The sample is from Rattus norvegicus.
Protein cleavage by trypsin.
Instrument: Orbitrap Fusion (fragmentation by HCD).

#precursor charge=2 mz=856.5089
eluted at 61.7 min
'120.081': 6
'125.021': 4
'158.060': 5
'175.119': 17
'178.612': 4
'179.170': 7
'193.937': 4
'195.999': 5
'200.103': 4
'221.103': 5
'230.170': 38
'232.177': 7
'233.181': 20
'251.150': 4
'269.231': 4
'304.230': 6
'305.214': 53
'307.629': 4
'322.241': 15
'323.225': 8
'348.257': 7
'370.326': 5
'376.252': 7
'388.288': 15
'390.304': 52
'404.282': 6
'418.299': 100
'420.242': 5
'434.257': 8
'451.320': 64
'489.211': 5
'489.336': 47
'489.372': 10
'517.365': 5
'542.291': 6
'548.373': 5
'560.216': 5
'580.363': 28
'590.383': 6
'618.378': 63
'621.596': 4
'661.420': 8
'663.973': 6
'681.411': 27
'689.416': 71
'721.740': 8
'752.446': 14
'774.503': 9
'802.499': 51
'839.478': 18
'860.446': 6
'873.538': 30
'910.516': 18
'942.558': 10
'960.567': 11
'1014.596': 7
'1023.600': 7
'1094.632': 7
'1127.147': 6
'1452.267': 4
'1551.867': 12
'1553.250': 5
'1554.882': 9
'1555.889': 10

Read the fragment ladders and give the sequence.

Precursor record: m/z 856.5089 | charge 2+ | neutral mass 1711.003 Da.

For the y series, read from the C-terminus and start from water plus a proton (19.018):
y1 451.320: +432.302 = K(+304.21)
y2 580.363: +129.043 = E
y3 681.411: +101.048 = T
y4 752.446: +71.035 = A
y5 839.478: +87.032 = S
y6 910.516: +71.038 = A
y7 1023.600: +113.084 = L/I
y8 1094.632: +71.032 = A
Subtracting the last y ion from MH+: 617.38 = unidentified residues

The b-ion series, read from the N-terminus, with a start of 1.007 (one proton):
b1 418.299: +417.292 = L/I with the terminal +304.21
b2 489.336: +71.037 = A
b3 618.378: +129.042 = E
b4 689.416: +71.038 = A
b5 802.499: +113.083 = L/I
b6 873.538: +71.039 = A
b7 960.567: +87.029 = S

We match the spectrum to [TMTpro]-LAEALASATEK[TMTpro], calculated mass 1711.001 Da. The masses do not tell L from I, so that choice is not read from the ladders.

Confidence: very high, 99%
Fragment matches: 418.299 [b1] | 689.416 [b4] | 451.320 [y1] | 618.378 [b3] | 305.214 [whole tag] | 390.304 [a1] | 802.499 [b5] | 489.336 [b2] | 873.538 [b6] | 580.363 [y2] | 681.411 [y3] | 910.516 [y6] | 839.478 [y5] | 752.446 [y4] | 960.567 [b7] | 942.558 [b7-H2O] | 774.503 [a5] | 661.420 [a4] | 1094.632 [y8] | 1023.600 [y7] | 590.383 [a3] | 420.242 [y5++]